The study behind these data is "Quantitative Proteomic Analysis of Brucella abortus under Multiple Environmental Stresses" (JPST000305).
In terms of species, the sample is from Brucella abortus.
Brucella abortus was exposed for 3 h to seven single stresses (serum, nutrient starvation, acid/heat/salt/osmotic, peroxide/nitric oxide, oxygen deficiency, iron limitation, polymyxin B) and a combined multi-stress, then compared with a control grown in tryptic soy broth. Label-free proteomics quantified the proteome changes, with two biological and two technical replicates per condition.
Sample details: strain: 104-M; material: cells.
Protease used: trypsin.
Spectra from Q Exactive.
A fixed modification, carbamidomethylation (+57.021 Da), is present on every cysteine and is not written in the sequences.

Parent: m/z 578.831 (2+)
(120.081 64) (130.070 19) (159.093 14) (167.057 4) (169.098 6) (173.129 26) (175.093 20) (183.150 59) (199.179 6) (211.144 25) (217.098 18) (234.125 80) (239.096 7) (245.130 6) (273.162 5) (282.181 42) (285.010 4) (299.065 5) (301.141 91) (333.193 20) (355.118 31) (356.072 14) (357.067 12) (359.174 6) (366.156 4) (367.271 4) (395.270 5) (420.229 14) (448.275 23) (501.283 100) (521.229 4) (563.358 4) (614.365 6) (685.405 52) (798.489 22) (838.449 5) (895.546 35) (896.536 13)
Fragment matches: 333.19 is y2 +WK, 501.28 is y4 +PA, 614.37 is y5 +I, 685.41 is y6 +A, 798.49 is y7 +I, 895.55 is y8 +P, 448.28 is y8^2+, 359.17 is b3 +NFP, 234.13 is a2, 169.10 is int PA, 183.15 is int PI-28, 211.14 is int PI, 245.13 is int FP, 282.18 is int PIA, 395.27 is int PIAI, 563.36 is int PIAIPA, 120.08 is F immonium, 159.09 is W immonium
Suggested sequence: NFPIAIPAWK
Assignment confidence: very strong
Modified residues: none
Calculated monoisotopic mass: 1155.6441 Da
Bond coverage: 6 of 9
From protein: Aldehyde dehydrogenase family protein (BruAb1_0205, Q57FH0)
Position in protein: 148-157
Taxon: Brucella abortus
Specificity: one end was not made by the enzyme
Residues whose order the peaks leave open: N1-F2, P7-A8, W9-K10